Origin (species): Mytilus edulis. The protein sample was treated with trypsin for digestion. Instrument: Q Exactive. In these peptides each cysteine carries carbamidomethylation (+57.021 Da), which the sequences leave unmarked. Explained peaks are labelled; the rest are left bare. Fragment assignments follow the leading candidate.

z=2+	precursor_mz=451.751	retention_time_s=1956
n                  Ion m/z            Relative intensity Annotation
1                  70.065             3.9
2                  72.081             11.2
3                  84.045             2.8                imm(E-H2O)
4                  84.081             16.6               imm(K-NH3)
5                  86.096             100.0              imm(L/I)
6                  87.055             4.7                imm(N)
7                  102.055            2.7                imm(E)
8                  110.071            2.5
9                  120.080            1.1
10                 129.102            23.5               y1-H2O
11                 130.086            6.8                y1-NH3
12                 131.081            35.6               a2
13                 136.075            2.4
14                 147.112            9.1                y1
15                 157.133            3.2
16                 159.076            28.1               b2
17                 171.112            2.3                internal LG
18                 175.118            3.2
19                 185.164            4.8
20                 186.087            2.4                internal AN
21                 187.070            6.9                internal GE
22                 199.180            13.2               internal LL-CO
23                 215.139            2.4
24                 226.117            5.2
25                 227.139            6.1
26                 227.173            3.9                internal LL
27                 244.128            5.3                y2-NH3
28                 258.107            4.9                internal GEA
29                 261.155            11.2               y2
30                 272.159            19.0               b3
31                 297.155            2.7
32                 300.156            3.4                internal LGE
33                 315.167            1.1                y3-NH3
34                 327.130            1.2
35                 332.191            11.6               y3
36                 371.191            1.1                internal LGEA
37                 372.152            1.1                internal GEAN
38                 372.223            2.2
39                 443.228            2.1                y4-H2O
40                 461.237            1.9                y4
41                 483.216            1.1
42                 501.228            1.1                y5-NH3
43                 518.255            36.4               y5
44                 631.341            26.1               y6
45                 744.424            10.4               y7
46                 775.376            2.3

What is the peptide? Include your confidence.
SALLGEANK
Match probability: 99%